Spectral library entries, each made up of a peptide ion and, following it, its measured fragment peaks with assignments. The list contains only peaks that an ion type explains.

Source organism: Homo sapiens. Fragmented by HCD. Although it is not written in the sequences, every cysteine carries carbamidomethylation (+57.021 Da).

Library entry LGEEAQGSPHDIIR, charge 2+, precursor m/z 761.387
Ion at 171.113, int. 14 (b2)
Ion at 175.119, int. 22 (y1)
Ion at 187.072, int. 11 (internal GE)
Ion at 200.103, int. 3 (internal AQ)
Ion at 201.087, int. 2 (internal EA)
Ion at 235.119, int. 2 (internal PH)
Ion at 241.082, int. 3 (internal EE-H2O)
Ion at 259.092, int. 10 (internal EE)
Ion at 272.161, int. 3 (a3)
Ion at 288.203, int. 9 (y2)
Ion at 300.154, int. 14 (b3)
Ion at 311.135, int. 2 (internal EAQ-H2O)
Ion at 316.115, int. 14 (internal GEE)
Ion at 329.146, int. 3 (internal EAQ)
Ion at 387.150, int. 12 (internal GEEA)
Ion at 401.287, int. 24 (y3)
Ion at 411.186, int. 4 (b4-H2O)
Ion at 429.197, int. 9 (b4)
Ion at 472.244, int. 4 (a5)
Ion at 500.237, int. 11 (b5)
Ion at 502.770, int. 3 (y9-H2O^2+)
Ion at 503.258, int. 7 (y9-NH3^2+)
Ion at 516.313, int. 10 (y4)
Ion at 547.291, int. 11 (y10^2+)
Ion at 602.808, int. 3 (y11-H2O^2+)
Ion at 611.813, int. 7 (y11^2+)
Ion at 612.314, int. 8 (y11^2+ 13C)
Ion at 628.291, int. 3 (b6)
Ion at 653.372, int. 7 (y5)
Ion at 676.332, int. 4 (y12^2+)
Ion at 695.844, int. 3 (y13-H2O^2+)
Ion at 704.842, int. 7 (y13^2+)
Ion at 733.401, int. 3 (y6-NH3)
Ion at 750.425, int. 80 (y6)
Ion at 752.372, int. 13 (precursor-H2O^2+)
Ion at 754.332, int. 3 (b8-H2O)
Ion at 772.348, int. 3 (b8)
Ion at 837.455, int. 22 (y7)
Ion at 876.468, int. 3 (y8-H2O)
Ion at 894.480, int. 100 (y8)
Ion at 1004.538, int. 3 (y9-H2O)
Ion at 1005.518, int. 17 (y9-NH3)
Ion at 1022.541, int. 48 (y9)
Ion at 1093.580, int. 29 (y10)
Ion at 1121.482, int. 3 (b11)
Ion at 1222.627, int. 7 (y11)
Ion at 1234.572, int. 3 (b12)
Estimated confidence: very strong, 99%

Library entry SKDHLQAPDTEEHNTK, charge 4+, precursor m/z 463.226
Ion at 110.072, int. 23 (immonium H)
Ion at 129.103, int. 79 (y1-H2O)
Ion at 130.087, int. 13 (y1-NH3)
Ion at 147.114, int. 18 (y1)
Ion at 250.137, int. 12 (y4^2+)
Ion at 305.654, int. 22 (y5-H2O^2+)
Ion at 346.676, int. 19 (b6-NH3^2+)
Ion at 355.188, int. 21 (b6^2+)
Ion at 357.500, int. 37 (y9^3+)
Ion at 362.207, int. 29 (y3)
Ion at 366.180, int. 20 (internal DHL)
Ion at 382.193, int. 19 (b7-NH3^2+)
Ion at 390.706, int. 39 (b7^2+)
Ion at 429.704, int. 31 (y7^2+)
Ion at 450.215, int. 12 (b4-H2O)
Ion at 458.721, int. 22 (precursor-H2O^4+)
Ion at 458.970, int. 25 (precursor-NH3^4+)
Ion at 468.224, int. 58 (b4)
Ion at 487.219, int. 15 (y8^2+)
Ion at 496.745, int. 28 (b9^2+)
Ion at 499.265, int. 36 (y4)
Ion at 526.738, int. 29 (y9-H2O^2+)
Ion at 535.745, int. 100 (y9^2+)
Ion at 538.267, int. 18 (b10-H2O^2+)
Ion at 545.594, int. 25 (y14^3+)
Ion at 547.270, int. 12 (b10^2+)
Ion at 563.293, int. 14 (b5-H2O)
Ion at 571.265, int. 32 (y10^2+)
Ion at 581.309, int. 14 (b5)
Ion at 626.284, int. 12 (y11-H2O^2+)
Ion at 626.778, int. 21 (y11-NH3^2+)
Ion at 628.311, int. 35 (y5)
Ion at 709.371, int. 12 (b6)
Ion at 757.357, int. 18 (y6)
Ion at 780.409, int. 27 (b7)
Ion at 858.399, int. 21 (y7)
Ion at 973.420, int. 24 (y8)
Ion at 1070.480, int. 19 (y9)
Estimated confidence: very strong, 99%